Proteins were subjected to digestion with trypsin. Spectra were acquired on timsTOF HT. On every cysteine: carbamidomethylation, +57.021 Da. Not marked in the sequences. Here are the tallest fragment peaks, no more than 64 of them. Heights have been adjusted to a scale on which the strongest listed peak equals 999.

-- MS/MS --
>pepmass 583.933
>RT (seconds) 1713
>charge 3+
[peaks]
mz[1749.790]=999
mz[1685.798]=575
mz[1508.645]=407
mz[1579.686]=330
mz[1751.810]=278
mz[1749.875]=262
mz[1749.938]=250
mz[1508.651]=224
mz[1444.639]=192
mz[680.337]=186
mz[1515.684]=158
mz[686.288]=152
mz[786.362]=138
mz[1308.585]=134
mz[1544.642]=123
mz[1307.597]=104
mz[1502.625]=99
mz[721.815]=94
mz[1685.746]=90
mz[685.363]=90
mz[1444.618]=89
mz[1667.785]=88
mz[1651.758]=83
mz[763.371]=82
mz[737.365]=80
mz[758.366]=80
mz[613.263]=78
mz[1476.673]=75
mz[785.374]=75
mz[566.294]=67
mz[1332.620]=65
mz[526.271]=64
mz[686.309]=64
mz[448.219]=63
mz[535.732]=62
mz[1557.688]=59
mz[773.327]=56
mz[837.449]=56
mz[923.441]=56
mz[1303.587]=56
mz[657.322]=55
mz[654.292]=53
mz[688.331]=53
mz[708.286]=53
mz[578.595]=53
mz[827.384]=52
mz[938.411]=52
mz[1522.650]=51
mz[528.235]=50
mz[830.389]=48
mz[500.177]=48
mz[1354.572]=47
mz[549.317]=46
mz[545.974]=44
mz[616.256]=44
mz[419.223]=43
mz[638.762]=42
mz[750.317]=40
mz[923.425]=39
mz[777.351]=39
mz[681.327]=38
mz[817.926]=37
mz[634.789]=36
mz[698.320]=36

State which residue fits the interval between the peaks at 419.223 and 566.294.
The gap amounts to 147.071; the matching residue is phenylalanine (F) at residue mass 147.068.

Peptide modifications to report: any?
Yes. To report: oxidation on M9.

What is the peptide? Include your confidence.
* GLAHFMEHM(ox)NFNGTK (0.99)

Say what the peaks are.
y4	419.223
b5	526.271
b9++	535.732
y5	566.294
y11-CH4SO++	654.292
b6	657.322
y6	680.337
y11++	686.288
a7	758.366
y7-CH4SO	763.371
b7	786.362
y7	827.384
b8	923.425
y11-NH3	1354.572
y12-CH4SO	1444.639
b13	1502.625
y12	1508.645
y13-CH4SO	1515.684
y13	1579.686
prec	1749.790